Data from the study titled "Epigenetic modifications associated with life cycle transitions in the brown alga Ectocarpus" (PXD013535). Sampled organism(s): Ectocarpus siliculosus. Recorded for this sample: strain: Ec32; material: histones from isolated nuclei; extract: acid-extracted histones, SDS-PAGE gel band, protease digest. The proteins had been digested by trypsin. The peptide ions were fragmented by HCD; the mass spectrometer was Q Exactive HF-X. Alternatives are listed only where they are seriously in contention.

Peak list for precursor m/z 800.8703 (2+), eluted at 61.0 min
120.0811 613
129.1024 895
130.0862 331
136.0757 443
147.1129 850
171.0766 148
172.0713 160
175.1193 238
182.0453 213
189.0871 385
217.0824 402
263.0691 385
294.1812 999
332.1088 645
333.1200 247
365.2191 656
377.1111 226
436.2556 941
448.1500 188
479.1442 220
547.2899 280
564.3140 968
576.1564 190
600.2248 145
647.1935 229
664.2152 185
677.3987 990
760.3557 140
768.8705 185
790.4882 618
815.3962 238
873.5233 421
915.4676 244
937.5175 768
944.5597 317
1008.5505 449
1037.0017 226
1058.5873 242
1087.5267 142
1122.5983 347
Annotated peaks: Imm-F (120.0811); y1-H2O (129.1024); y1-NH3 (130.0862); y1 (147.1129); a2 (189.0871); b2 (217.0824); int. DM(ox) (263.0691); y2 (294.1812); b3 (332.1088); int. M(ox)NA (333.1200); y3 (365.2191); int. DM(ox)N (377.1111); y4 (436.2556); int. DM(ox)NA (448.1500); b4 (479.1442); y5-NH3 (547.2899); y5 (564.3140); b5-NH3 (576.1564); b6-CH4SO (600.2248); b6-NH3 (647.1935); y6 (677.3987); precursor-CH4SO²⁺ (768.8705); y7 (790.4882); y8-CH4SO (873.5233); y8 (937.5175); y9-CH4SO (944.5597); y9 (1008.5505); y10 (1122.5983)
Ranking:
1. SEDM(ox)NAM(ox)IIQAAFK (confidence 0.99)
Modified residues: oxidation on M4 and oxidation on M7
Elemental formula: C67H109N17O24S2
Mass error: -0.8 ppm
Protein match: Uncharacterized protein (Esi_0125_0082, D7FJ28)
Measured neutral mass: 1599.726 Da
Residues the ladder does not order: S1-E2